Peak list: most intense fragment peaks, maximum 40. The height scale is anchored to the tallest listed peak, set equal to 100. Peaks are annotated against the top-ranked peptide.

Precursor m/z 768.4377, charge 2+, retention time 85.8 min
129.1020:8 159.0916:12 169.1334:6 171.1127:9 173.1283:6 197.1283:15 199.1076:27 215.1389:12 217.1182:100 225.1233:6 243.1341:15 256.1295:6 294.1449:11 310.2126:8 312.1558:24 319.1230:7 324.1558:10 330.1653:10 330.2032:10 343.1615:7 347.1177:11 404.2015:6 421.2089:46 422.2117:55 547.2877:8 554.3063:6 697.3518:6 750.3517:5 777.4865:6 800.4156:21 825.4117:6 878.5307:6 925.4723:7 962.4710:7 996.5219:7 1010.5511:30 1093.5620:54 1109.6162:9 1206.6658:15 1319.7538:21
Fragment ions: 217.1182 y2 +PT, 330.2032 y3 +L, 343.1615 b4, 800.4156 b8, 1010.5511 b10 +PI, 554.3063 b11++ +P, 1206.6658 b12 +V, 1319.7538 b13 +L, 199.1076 y2-H2O, 310.2126 internal-IPV
Candidate: AGVDVTKEPIPVLPT (0.90)
Theoretical neutral mass: 1534.8607 Da
Matched intensity: 38%
Cleavages seen: 6 of 14
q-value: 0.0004
Precursor neutral mass: 1534.861 Da
Residues the ladder does not order: A1-D4, V5-E8, P9-I10, P14-T15

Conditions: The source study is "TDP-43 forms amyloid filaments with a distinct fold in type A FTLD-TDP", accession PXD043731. Origin (species): Homo sapiens. Protease: chymotrypsin. Mass spectrometer Orbitrap Eclipse, fragmentation HCD.